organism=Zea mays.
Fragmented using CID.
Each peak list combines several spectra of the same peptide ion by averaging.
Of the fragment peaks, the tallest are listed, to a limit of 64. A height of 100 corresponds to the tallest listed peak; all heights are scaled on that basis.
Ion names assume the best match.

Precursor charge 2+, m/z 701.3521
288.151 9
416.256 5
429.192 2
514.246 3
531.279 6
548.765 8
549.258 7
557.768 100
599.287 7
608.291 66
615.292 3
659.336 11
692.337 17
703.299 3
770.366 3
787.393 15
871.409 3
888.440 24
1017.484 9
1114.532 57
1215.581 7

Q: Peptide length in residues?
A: Its length is 12 residues.

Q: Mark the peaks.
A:
416.256	y3
531.279	y4
659.336	y5
787.393	y6
888.440	y7
1017.484	y8
1114.532	y9
557.768	y9²⁺
1215.581	y10
608.291	y10²⁺
288.151	b3
514.246	b5
615.292	b6
871.409	b8
770.366	y6-NH3
548.765	y9-H2O²⁺
549.258	y9-NH3²⁺
599.287	y10-H2O²⁺
692.337	parent-H2O²⁺
429.192	TPET internal

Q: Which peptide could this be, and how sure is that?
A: SVTPETQQDQIR (near certain, 99%)

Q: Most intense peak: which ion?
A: The ion at m/z 557.768 is y9²⁺, corresponding to the last 9 residues (PETQQDQIR), charge 2+.